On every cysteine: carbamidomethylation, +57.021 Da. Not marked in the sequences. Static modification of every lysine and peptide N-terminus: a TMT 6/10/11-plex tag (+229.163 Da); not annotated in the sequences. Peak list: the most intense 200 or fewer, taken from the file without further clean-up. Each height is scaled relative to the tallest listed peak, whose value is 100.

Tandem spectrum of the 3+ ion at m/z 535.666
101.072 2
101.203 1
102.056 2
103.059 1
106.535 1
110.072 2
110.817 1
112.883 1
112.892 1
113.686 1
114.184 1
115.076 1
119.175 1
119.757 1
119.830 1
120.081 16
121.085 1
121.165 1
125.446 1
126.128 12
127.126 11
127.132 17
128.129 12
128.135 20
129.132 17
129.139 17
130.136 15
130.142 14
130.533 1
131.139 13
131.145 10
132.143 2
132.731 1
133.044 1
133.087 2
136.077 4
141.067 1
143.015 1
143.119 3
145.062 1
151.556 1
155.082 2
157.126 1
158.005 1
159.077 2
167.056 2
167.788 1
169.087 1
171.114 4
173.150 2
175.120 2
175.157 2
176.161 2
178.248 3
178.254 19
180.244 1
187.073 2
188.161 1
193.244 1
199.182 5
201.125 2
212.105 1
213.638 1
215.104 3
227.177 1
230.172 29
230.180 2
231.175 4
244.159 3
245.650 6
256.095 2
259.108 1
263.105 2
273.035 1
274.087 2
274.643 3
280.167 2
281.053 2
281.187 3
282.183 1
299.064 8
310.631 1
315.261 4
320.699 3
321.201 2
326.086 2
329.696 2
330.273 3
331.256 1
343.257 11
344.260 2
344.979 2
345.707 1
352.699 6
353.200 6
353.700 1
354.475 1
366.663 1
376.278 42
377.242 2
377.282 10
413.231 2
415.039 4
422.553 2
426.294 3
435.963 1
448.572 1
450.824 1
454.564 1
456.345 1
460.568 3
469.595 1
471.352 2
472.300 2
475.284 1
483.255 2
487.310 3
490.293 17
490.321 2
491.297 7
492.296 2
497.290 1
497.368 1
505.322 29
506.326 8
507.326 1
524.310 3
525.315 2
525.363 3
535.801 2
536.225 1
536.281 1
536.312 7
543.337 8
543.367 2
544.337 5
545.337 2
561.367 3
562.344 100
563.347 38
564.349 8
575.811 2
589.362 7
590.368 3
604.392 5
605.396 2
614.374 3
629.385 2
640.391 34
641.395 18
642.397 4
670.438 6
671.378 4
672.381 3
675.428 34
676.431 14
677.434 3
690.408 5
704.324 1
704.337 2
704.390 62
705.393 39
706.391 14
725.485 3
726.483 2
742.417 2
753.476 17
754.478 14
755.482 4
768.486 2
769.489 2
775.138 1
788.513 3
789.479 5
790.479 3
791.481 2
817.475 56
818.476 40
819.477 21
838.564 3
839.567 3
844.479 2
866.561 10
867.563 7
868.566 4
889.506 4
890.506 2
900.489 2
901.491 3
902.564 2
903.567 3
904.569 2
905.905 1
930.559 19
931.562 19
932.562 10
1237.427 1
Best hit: LM[+15.9949]VDLLLGEK
Confidence: 99%
Molecular formula: C67[13C]8H131N13[15N]2O20S; Monoisotopic mass: 1603.9625 Da; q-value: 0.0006; Neutral mass: 1603.976 Da
Identified fragments: [(102.056, "E immonium"), (126.128, "reporter"), (127.126, "reporter"), (127.132, "reporter"), (128.129, "reporter"), (128.135, "reporter"), (129.132, "reporter"), (129.139, "reporter"), (130.136, "reporter"), (130.142, "reporter"), (131.139, "reporter"), (131.145, "reporter"), (132.143, "reporter+i"), (143.119, "int(LG-CO)"), (159.077, "int(GE-CO)"), (171.114, "int(LG)"), (187.073, "int(GE)"), (199.182, "int(LL-CO)"), (215.104, "int(VD)"), (227.177, "int(LL)"), (230.172, "cleaved tag"), (231.175, "cleaved tag+i"), (244.159, "y2-H2O²⁺"), (315.261, "a1"), (343.257, "b1"), (344.260, "b1+i"), (376.278, "y1"), (377.282, "y1+i"), (426.294, "b2-CH4SO"), (487.310, "y2-H2O"), (490.293, "b2"), (491.297, "b2+i"), (492.296, "b2+2i"), (505.322, "y2"), (506.326, "y2+i"), (507.326, "y2+2i"), (525.363, "b3-CH4SO"), (544.337, "y3-H2O"), (545.337, "y3-H2O+i"), (561.367, "a3"), (562.344, "y3"), (563.347, "y3+i"), (564.349, "y3+2i"), (589.362, "b3"), (590.368, "b3+i"), (640.391, "b4-CH4SO"), (641.395, "b4-CH4SO+i"), (642.397, "b4-CH4SO+2i"), (675.428, "y4"), (676.431, "y4+i"), (677.434, "y4+2i"), (704.390, "b4"), (705.393, "b4+i"), (706.391, "b4+2i"), (753.476, "b5-CH4SO"), (754.478, "b5-CH4SO+i"), (755.482, "b5-CH4SO+2i"), (788.513, "y5"), (789.479, "a5"), (790.479, "a5+i"), (791.481, "a5+2i"), (817.475, "b5"), (818.476, "b5+i"), (819.477, "b5+2i"), (866.561, "b6-CH4SO"), (867.563, "b6-CH4SO+i"), (868.566, "b6-CH4SO+2i"), (902.564, "a6"), (930.559, "b6"), (931.562, "b6+i"), (932.562, "b6+2i")]
Likely interfering peptide: LEAFQALVEK, 3+, precursor 536.00. Ions: b2 472.300, b3 543.337, y3 604.392, b4 690.408, b6 889.506

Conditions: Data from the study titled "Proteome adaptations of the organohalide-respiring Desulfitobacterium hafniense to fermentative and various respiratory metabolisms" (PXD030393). Sample source (organism): Desulfitobacterium hafniense DCB-2. Protease used: trypsin. Fragmentation was carried out by HCD, with Orbitrap Fusion Lumos as the instrument.